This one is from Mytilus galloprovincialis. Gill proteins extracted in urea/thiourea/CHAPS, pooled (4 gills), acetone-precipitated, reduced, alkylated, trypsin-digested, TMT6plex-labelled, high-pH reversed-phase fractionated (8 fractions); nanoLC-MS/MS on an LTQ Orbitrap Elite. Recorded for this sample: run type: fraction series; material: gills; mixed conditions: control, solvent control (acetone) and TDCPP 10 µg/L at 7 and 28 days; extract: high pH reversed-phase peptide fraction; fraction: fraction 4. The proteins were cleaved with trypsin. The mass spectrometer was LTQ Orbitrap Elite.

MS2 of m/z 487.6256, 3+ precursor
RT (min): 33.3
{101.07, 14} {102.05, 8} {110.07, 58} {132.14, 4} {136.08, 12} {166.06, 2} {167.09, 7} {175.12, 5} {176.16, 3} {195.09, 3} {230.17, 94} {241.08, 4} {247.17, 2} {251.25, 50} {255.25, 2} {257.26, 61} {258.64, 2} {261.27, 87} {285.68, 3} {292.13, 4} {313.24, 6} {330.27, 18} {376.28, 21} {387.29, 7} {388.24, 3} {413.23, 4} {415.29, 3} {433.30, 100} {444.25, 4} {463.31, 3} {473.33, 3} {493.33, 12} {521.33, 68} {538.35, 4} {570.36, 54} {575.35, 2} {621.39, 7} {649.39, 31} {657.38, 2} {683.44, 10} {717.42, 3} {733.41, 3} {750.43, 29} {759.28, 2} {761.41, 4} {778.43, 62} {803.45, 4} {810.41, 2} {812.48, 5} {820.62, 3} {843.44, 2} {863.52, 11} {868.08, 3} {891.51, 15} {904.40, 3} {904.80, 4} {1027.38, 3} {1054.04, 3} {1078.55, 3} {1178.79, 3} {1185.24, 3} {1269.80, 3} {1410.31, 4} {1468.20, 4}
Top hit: K(tmt)YQELHGK(tmt) 90%
Modified residues: a TMT 6/10/11-plex tag on K1 and a TMT 6/10/11-plex tag on K8; Molecular formula: C61[13C]8H111N15[15N]2O17; Calculated mass: 1459.8553 Da; Mass error: -0.2 ppm; Intensity explained: 67%; Cleavages seen: 6 of 7; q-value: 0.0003; Measured neutral mass: 1459.855 Da
Assigned peaks: Imm-Q (101.07), Imm-E (102.05), Imm-H (110.07), Imm-Y (136.08), int(HG-CO) (167.09), int(HG) (195.09), tag ion (230.17), y3(2+) (285.68), int(YQ) (292.13), a1 (330.27), y1 (376.28), y2-H2O (415.29), y2 (433.30), a2 (493.33), b2 (521.33), y3 (570.36), a3 (621.39), b3 (649.39), y4 (683.44), a4 (750.43), b4-NH3 (761.41), b4 (778.43), y5 (812.48), a5 (863.52), b5 (891.51)